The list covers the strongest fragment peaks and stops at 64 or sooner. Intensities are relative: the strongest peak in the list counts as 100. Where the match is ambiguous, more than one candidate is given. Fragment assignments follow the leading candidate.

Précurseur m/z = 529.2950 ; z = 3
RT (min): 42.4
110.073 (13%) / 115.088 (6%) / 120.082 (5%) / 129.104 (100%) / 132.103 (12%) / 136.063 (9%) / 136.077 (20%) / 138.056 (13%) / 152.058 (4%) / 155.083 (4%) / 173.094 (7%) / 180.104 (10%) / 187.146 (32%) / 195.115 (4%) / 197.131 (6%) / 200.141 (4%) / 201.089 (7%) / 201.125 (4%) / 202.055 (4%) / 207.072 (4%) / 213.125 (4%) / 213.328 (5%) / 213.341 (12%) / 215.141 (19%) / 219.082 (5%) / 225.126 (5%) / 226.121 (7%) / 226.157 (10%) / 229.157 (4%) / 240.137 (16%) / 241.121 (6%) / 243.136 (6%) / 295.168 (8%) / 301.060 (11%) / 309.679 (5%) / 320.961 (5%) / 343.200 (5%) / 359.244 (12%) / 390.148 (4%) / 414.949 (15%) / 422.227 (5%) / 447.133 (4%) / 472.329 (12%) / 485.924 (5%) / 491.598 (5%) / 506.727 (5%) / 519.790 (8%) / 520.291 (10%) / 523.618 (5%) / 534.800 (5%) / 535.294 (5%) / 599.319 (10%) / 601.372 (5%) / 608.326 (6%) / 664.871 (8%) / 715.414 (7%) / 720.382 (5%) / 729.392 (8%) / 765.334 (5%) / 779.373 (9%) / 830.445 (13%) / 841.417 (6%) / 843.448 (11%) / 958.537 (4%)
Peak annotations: 132.103 is y1; 359.244 is y3; 472.329 is y4; 601.372 is y5; 715.414 is y6; 830.445 is y7; 958.537 is y8; 608.326 is y10++; 664.871 is y11++; 729.392 is y12++; 534.800 is y9-H2O++; 535.294 is y9-NH3++; 599.319 is y10-H2O++; 720.382 is y12-H2O++; 240.137 is b2-H2O; 241.121 is b2-NH3; 523.618 is precursor-NH3+++
Rank 1: KEIEQKDNEIARL
Match probability: 0.99
Modifications: none | Elemental formula: C67H116N20O24 | Calculated monoisotopic mass: 1584.8471 Da | Intensity explained: 24% | Cleavages seen: 10 of 12 | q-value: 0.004 | From protein: Geminin (GMNN, O75496) | Protein's organism: Homo sapiens | Residues the ladder does not order: E4-Q5, A11-R12

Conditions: The material is from Homo sapiens. Protease treatment was omitted before the peptides were measured. Acquisition details: instrument Q Exactive HF, fragmentation HCD.